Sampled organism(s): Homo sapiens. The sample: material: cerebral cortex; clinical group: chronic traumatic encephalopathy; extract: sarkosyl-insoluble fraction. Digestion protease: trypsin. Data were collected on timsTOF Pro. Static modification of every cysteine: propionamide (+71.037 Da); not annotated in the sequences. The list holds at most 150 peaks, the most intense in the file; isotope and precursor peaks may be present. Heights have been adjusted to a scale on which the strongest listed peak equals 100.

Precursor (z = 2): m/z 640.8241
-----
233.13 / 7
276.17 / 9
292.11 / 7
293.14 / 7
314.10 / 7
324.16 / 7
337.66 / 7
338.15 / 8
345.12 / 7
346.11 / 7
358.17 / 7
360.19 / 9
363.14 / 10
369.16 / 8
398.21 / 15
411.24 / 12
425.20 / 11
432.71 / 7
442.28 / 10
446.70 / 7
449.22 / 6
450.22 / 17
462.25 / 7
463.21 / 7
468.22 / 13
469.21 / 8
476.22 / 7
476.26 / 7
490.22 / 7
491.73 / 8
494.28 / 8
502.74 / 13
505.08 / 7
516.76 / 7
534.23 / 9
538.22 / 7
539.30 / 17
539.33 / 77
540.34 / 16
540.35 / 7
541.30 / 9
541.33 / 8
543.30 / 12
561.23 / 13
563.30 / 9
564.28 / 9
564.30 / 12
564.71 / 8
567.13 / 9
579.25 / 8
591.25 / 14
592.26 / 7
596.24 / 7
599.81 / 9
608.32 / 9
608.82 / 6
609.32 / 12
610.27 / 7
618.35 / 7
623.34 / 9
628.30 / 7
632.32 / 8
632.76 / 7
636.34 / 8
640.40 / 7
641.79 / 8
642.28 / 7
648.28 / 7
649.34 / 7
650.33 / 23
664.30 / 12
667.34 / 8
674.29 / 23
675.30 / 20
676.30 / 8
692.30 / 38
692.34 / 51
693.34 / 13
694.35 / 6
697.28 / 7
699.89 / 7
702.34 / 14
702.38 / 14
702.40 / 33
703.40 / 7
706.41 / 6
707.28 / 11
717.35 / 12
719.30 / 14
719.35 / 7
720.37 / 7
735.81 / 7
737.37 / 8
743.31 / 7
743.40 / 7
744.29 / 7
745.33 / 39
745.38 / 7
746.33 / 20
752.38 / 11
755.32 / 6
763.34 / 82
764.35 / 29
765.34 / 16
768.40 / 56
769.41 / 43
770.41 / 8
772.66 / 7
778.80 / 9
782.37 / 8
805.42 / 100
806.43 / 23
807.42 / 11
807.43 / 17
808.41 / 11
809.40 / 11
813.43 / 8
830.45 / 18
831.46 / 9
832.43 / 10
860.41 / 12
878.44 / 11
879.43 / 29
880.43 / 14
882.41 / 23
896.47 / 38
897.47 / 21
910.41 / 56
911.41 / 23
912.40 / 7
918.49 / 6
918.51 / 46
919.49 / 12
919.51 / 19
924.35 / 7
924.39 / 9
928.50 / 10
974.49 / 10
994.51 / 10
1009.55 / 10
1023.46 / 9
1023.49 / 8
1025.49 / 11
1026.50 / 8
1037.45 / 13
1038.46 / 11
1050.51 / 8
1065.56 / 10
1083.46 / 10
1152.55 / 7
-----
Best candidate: NTM(ox)ILEICTR
Posterior probability: 99%
PTMs: oxidation on M3; Intensity explained: 18%; Bond coverage: 7 of 9; Precursor neutral mass: 1279.634 Da; Stretches of unproven order: N1-T2, T9-R10
Assignments: 276.17 y2 | 450.22 y3 | 563.30 y4 | 692.34 y5 | 805.42 y6 | 918.51 y7 | 1065.56 y8 | 363.14 b3 | 476.22 b4 | 345.12 b3-H2O | 346.11 b3-NH3 | 813.43 b7-H2O | 608.82 precursor-CH4SO++ | 632.32 precursor-NH3++ | 693.34 y5 13C | 694.35 y5 13C2 | 806.43 y6 13C | 807.43 y6 13C2 | 919.51 y7 13C